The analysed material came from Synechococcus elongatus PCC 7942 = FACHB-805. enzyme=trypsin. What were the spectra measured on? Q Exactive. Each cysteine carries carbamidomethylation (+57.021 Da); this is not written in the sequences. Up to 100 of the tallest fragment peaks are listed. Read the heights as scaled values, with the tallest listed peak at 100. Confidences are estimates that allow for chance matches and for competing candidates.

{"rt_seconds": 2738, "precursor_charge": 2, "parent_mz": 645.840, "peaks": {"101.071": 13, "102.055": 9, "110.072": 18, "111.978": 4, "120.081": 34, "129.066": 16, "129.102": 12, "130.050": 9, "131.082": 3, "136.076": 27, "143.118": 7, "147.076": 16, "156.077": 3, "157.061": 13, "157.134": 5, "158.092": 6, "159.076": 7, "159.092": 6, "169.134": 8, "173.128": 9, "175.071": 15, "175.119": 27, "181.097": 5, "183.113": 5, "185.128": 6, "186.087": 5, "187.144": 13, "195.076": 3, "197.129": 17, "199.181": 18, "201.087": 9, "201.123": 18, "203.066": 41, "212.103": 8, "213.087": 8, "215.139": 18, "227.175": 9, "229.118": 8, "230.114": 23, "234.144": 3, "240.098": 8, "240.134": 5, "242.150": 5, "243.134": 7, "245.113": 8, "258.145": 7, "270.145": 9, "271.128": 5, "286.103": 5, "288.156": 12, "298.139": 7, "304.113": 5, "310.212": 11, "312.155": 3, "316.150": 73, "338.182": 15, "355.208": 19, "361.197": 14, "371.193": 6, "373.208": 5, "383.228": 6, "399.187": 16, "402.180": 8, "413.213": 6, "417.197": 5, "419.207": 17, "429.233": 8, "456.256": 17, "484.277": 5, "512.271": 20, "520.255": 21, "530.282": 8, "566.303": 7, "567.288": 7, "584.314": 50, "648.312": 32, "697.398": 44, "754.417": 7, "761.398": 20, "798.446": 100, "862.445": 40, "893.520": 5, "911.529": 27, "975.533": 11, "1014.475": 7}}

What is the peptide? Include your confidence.
SDLLTIQTPM(ox)R
Estimated probability: 0.99

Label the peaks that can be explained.
imm(Q) 101.071
y1-NH3 158.092
a2 175.071
y1 175.119
b2 203.066
a3 288.156
b3-H2O 298.139
b3 316.150
y3-CH4SO 355.208
y3-NH3 402.180
y3 419.207
b4 429.233
y4-CH4SO 456.256
b5-H2O 512.271
y4 520.255
b5 530.282
y5-CH4SO 584.314
y5 648.312
y6-CH4SO 697.398
y6 761.398
y7-CH4SO 798.446
y7 862.445
y8-CH4SO 911.529
y8 975.533